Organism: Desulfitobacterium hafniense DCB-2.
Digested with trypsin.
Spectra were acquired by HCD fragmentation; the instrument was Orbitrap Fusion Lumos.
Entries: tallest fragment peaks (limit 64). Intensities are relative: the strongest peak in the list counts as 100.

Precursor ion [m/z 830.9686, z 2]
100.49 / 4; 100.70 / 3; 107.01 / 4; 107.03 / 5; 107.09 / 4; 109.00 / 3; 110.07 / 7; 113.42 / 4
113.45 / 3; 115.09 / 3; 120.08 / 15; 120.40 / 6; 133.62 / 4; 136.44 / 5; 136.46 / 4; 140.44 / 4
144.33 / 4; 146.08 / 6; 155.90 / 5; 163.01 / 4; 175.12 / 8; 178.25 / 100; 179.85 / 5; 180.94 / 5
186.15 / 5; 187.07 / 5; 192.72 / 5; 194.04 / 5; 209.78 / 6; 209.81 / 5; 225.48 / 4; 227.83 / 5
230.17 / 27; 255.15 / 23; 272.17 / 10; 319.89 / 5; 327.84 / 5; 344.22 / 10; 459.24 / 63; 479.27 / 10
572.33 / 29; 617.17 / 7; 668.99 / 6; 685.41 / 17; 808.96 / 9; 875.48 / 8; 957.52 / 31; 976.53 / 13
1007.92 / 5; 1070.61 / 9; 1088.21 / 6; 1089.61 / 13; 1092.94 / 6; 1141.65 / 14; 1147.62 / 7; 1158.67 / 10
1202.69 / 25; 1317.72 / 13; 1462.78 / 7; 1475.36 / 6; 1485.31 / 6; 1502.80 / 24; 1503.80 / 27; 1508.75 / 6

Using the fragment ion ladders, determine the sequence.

The precursor m/z of 830.9686 at charge 2+ translates to a neutral mass of 1659.923 Da.

y ions: C-terminus first, starting mass water plus a proton (19.018):
y1 175.12: +156.10 = R
y2 272.17: +97.05 = P
y(n) 875.48: +603.31 = a stretch of undetermined residues
y(n) 976.53: +101.05 = T
y(n) 1089.61: +113.08 = L/I
y(n) 1202.69: +113.08 = L/I
y(n) 1317.72: +115.03 = D
Spacing between the final y ion and MH+: 343.21 = N with the terminal +229.16

The b-ion series, read from the N-terminus, with a start of 1.007 (one proton):
b1 344.22: +343.21 = N with the terminal +229.16
b2 459.24: +115.02 = D
b3 572.33: +113.09 = L/I
b4 685.41: +113.08 = L/I
b(n) 957.52: +272.11 = a stretch of undetermined residues
b(n) 1070.61: +113.09 = L/I
b(n) 1141.65: +71.04 = A

From b 957.52, y 875.48 and the neutral mass: 171.06 = tentatively G + N, order unknown
From b 1141.65, y 272.17 and the neutral mass: 248.12 = tentatively F + T, order unknown

Together the steps give [+229.1629]-NDLLT[171.06]LA[248.12]PR, with each open stretch written as its mass. Read L as L or I.

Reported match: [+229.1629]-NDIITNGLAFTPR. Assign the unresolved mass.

NG accounts for the 171.06 gap (calc. 171.064).
FT accounts for the 248.12 gap (calc. 248.116).
Calculated mass 1659.915 Da; observed 1659.923 Da.

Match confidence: secure, 99%
Peak assignments: 120.08 Imm-F, 175.12 y1, 230.17 cleaved tag, 255.15 y2-NH3, 272.17 y2, 344.22 b1, 459.24 b2, 572.33 b3, 685.41 b4, 875.48 y8, 957.52 b7, 976.53 y9, 1070.61 b8, 1089.61 y10, 1141.65 b9, 1202.69 y11, 1317.72 y12